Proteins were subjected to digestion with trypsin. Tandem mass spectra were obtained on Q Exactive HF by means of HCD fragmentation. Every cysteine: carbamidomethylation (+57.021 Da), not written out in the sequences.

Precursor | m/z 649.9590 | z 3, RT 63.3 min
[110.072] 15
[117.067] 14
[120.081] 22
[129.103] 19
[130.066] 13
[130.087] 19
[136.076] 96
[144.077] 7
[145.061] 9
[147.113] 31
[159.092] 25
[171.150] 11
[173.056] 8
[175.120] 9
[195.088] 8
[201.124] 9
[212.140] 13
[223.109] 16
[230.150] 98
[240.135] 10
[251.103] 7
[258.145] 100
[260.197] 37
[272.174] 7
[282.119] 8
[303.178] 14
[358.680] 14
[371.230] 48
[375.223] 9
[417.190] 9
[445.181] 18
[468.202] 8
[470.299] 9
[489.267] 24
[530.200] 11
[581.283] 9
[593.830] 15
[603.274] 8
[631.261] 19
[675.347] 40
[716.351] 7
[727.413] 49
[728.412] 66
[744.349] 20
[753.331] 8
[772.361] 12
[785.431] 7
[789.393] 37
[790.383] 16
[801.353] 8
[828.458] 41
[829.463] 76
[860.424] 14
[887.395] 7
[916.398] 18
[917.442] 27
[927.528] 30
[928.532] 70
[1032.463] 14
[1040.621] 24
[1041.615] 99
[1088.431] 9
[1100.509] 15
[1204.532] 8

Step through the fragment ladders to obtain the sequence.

For the precursor at m/z 649.9590 in charge state 3+, the neutral mass is 1946.855 Da.

y series, C-terminal end first, starting from the mass of water plus a proton (19.018):
y1 147.113: +128.095 = K
y2 260.197: +113.084 = L/I
y3 375.223: +115.026 = D
y4 489.267: +114.044 = N
y5 675.347: +186.080 = W
y6 789.393: +114.046 = N
y7 860.424: +71.031 = A
y8 917.442: +57.018 = G
y9 1032.463: +115.021 = maybe D
Intact peptide (MH+) less the final y ion: 915.40 = a gap (residues unknown)

b ladder (N-terminus first), start = proton (1.007):
b2 251.103: +250.096 = a mass that would fit S + Y
b4 445.181: +194.078 = a mass that would fit G + H
b5 631.261: +186.080 = W
b6 744.349: +113.088 = L/I
b7 801.353: +57.004 = G
b8 916.398: +115.045 = D
b10 1088.431: +172.033 = a mass that would fit D + G

Reading, N- to C-terminus: (250.096 Da)(194.078 Da)WLGD(115.021 Da)GANWNDLK (unresolved stretches are given as masses). I and L are not distinguished.

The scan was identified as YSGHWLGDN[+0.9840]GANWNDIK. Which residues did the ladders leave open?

250.096 = YS (calculated 250.095)
194.078 = GH (calculated 194.080)
115.021 = N[+0.9840] (calculated 115.027)
Total: 1946.855 Da calculated, 1946.855 Da from the precursor.

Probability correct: 99%
Fragment ions: y1 +K (147.11) | y2 +I (260.20) | y3 +D (375.22) | y4 +N (489.27) | y5 +W (675.35) | y6 +N (789.39) | y7 +A (860.42) | y8 +G (917.44) | y9 +N[+0.9840] (1032.46) | y11 +GD (1204.53) | b2 +YS (251.10) | b4 +GH (445.18) | b5 +W (631.26) | b6 +L (744.35) | b7 +G (801.35) | b8 +D (916.40) | b10 +N[+0.9840]G (1088.43) | y1-18 (129.10) | y1-17 (130.09) | y6-17 (772.36) | a2 (223.11) | a4 (417.19) | a6 (716.35) | internal SGH (282.12) | internal SGHW (468.20) | internal NWND (530.20) | imm. H (110.07) | imm. Y (136.08) | imm. W (159.09)